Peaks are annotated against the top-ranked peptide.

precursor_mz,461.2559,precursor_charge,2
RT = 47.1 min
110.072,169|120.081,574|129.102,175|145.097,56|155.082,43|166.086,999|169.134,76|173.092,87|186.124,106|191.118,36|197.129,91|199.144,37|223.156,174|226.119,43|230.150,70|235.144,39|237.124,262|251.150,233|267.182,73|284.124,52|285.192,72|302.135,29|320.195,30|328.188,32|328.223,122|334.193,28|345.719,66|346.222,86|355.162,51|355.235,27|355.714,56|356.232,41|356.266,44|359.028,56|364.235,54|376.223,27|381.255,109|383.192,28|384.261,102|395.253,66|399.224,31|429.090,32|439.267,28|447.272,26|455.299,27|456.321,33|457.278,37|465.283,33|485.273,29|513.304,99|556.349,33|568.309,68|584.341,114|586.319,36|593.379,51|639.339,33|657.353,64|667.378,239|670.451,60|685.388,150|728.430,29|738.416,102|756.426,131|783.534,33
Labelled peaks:
166.086  y1
237.124  y2
186.124  b2
285.192  b3
384.261  b4
513.304  b5
584.341  b6
685.388  b7
756.426  b8
267.182  b3-H2O
667.378  b7-H2O
334.193  b7-H2O²⁺
738.416  b8-H2O
356.266  a4
556.349  a6
728.430  a8
145.097  int. AT-CO
155.082  int. AT-H2O
173.092  int. AT
199.144  int. VV
284.124  int. EAT-H2O
302.135  int. EAT
328.188  int. VVE
399.224  int. VVEA
120.081  imm(F)
Leading candidate: GKVVEATAF, probability 99%
Chemical formula: C42H68N10O13
Calculated monoisotopic mass: 920.4967 Da
Error: +0.6 ppm
Protein match: Macrophage colony-stimulating factor 1 receptor (CSF1R, P07333)
Position in protein: 594-602
Organism: Homo sapiens
Precursor neutral mass: 920.497 Da
Stretches of unproven order: G1-K2

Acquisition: Source organism: Homo sapiens. Conditions of this sample: extract: HLA-I bound peptides (immunoprecipitation). The peptides were not produced by a protease digestion step. The mass spectrometer used was Orbitrap Fusion Lumos, with HCD as the fragmentation method.